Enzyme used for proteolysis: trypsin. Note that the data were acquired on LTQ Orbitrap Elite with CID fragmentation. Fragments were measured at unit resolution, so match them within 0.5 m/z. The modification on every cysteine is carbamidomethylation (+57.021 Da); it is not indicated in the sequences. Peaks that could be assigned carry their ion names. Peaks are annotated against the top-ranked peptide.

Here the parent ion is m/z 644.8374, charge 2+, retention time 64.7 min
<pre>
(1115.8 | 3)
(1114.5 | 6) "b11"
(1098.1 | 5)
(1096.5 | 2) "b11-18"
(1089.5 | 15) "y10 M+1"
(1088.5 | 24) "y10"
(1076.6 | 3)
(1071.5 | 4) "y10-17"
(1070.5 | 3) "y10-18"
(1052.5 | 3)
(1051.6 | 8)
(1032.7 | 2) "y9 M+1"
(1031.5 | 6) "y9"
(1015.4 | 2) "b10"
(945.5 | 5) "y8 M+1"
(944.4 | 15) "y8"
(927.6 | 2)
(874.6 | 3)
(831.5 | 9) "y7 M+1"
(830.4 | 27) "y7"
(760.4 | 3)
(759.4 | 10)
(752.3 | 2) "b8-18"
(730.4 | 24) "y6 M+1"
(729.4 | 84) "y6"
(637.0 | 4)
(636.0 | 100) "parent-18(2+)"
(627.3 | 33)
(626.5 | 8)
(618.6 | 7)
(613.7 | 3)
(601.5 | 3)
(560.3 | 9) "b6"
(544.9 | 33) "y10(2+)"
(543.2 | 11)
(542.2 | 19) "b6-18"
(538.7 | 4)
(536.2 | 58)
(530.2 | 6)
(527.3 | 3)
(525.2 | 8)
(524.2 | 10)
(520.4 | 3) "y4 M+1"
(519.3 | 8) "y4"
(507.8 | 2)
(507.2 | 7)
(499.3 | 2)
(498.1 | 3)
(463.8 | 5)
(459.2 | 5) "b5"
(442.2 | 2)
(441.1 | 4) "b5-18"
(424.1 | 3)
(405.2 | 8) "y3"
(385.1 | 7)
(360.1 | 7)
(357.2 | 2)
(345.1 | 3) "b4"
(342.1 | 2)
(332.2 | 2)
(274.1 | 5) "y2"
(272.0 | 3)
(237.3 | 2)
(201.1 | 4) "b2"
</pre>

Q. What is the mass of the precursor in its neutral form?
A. 1287.660 Da, calculated as (m/z − 1.00728) × 2.

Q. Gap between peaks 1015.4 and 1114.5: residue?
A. Here the gap is 99.1, a match for valine (V) with its residue mass of 99.1.

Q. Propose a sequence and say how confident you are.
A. SIGSNTPINMVR (secure, 99%)

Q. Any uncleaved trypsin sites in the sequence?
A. It has none.

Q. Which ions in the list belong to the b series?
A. b2, b4, b5, b6, b10 and b11.